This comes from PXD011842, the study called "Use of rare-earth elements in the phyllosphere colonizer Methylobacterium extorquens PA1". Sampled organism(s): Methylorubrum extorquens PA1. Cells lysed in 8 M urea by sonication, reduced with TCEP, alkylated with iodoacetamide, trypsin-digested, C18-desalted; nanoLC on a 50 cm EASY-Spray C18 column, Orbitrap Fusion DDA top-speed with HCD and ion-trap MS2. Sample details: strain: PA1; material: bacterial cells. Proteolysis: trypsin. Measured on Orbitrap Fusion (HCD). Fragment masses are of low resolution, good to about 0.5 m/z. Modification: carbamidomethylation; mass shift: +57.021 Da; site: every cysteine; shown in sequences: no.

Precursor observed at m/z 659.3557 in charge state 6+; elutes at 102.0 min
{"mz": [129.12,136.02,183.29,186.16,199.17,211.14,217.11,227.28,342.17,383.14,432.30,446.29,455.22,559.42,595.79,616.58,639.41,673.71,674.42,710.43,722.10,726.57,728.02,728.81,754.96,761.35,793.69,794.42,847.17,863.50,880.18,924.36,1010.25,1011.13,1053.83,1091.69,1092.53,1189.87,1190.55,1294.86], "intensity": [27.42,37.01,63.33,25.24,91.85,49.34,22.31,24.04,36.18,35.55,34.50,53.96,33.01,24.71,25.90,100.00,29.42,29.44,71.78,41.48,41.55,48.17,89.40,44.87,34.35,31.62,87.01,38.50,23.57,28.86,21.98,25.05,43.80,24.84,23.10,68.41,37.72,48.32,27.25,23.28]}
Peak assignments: 383.14 y3 +HAR, 726.57 y6 +VED, 863.50 y7 +H, 432.30 y7^2, 639.41 y10^2 +DWI, 1010.25 y17^2, 1091.69 y18^2 +Y, 728.02 y18^3, 761.35 y19^3 +V, 1189.87 y20^2 +P, 793.69 y20^3, 1294.86 y22^2 +PL, 227.28 b2 +LI, 794.42 b7, 1190.55 b32^3, 199.17 a2, 673.71 y17^3 or b13-H2O^2, 136.02 imm(Y)
Top hit: LIPLMILAALEGKPLPVYGDGLNERDWIHVEDHAR
P(correct): 90%
Competing matches: none in contention
Modifications: none
Molecular formula: C180H284N48O50S
Calculated mass: 3950.0877 Da
Share of listed intensity explained: 49%
Neutral mass: 3950.091 Da
Residues whose order the peaks leave open: P3-L7, A8-K13, P14-L15, G19-R25, D26-I28, V30-D32, H33-R35